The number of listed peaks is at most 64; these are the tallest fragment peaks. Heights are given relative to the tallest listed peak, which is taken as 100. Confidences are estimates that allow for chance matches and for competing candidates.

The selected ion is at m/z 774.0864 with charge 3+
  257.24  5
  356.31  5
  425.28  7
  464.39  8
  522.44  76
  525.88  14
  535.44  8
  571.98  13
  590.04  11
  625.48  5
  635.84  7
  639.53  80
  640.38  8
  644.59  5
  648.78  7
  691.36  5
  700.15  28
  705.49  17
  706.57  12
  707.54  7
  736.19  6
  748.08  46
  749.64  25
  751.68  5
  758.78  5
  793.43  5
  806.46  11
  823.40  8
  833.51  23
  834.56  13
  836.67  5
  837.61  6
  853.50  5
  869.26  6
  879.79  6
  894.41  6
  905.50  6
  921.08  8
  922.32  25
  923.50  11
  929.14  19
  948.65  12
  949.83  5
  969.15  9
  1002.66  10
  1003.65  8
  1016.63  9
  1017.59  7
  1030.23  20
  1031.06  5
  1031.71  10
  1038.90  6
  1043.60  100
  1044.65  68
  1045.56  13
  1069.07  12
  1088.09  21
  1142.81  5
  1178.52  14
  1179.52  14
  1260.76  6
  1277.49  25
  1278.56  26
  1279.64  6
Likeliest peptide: NFYGGNGIVGAQVPLGAGIAFGLK
Conf.: near certain
Modified residues: none | Chemical formula: C108H166N28O29 | Bond coverage: 12 of 23 | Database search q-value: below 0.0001 | Measured neutral mass: 2319.237 Da
Peaks accounted for: 425.28 = b3, 464.39 = y4, 522.44 = y11 2+, 525.88 = b11 2+, 535.44 = y5, 571.98 = y12 2+, 590.04 = b12 2+, 635.84 = y13 2+, 639.53 = b13 2+, 700.15 = y15 2+, 705.49 = y7, 749.64 = y16 2+, 806.46 = y17 2+ or b8-NH3, 823.40 = b8, 833.51 = y9, 894.41 = a9, 905.50 = b9-NH3, 922.32 = b9, 923.50 = b9 isotope, 929.14 = b20 2+, 948.65 = y21 2+, 1002.66 = b21 2+, 1030.23 = y22 2+, 1043.60 = y11, 1044.65 = y11 isotope, 1142.81 = y12, 1178.52 = b12, 1277.49 = b13

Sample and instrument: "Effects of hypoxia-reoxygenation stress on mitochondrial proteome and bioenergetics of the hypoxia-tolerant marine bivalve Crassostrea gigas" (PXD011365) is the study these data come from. The sample analysed here came from Magallana gigas. Recorded for this sample: material: gill mitochondria; extract: phosphoprotein-enriched mitochondrial proteins. Enzymatic digestion was performed using trypsin. Fragment tolerance: 0.5 m/z.